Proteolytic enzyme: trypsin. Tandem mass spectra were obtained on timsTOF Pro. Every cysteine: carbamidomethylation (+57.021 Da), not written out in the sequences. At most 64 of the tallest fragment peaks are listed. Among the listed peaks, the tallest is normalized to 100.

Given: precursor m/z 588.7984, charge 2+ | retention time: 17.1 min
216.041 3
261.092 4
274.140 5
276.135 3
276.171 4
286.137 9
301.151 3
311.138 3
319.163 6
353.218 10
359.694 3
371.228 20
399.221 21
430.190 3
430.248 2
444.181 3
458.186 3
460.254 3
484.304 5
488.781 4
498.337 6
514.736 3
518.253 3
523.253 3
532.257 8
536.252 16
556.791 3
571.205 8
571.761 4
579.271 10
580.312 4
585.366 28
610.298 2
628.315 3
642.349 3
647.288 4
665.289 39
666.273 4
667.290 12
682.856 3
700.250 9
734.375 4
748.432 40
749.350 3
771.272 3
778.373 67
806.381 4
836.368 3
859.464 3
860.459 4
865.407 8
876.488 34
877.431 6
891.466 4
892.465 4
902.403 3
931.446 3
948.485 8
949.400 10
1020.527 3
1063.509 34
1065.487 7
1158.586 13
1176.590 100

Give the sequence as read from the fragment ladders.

For the precursor at m/z 588.7984 in charge state 2+, the neutral mass is 1175.582 Da.

y-ion series, C-terminus onward, starting at 19.018 (water plus a proton):
y ion 536.252: +517.234 = a gap (residues unknown)
y ion 665.289: +129.037 = E
y ion 778.373: +113.084 = L/I
y ion 891.466: +113.093 = L/I
y ion 948.485: +57.019 = G
y ion 1063.509: +115.024 = a mass that would fit D
MH+ minus the last y ion: 113.08 = L/I

b series, read from the N-terminus, beginning at a proton (1.007):
b ion 286.137: +285.130 = perhaps E + R, or V + W (order unknown)
b ion 399.221: +113.084 = L/I

Sequence with mass gaps: L{115.024}GLLE{517.234}. Read L as L or I.

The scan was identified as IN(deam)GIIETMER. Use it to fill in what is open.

115.024: N(deam), 115.027 by calculation
517.234: TMER, 517.232 by calculation
The peptide's calculated mass is 1175.586 Da.

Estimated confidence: 99%
Peak identities:
mz,ion
286.137,b3
371.228,a4
399.221,b4
523.253,y9-H2O²⁺
532.257,y9²⁺
536.252,y4
647.288,y5-H2O
665.289,y5
778.373,y6
891.466,y7
892.465,y7 13C
931.446,y8-NH3
948.485,y8
1063.509,y9
1176.590,precursor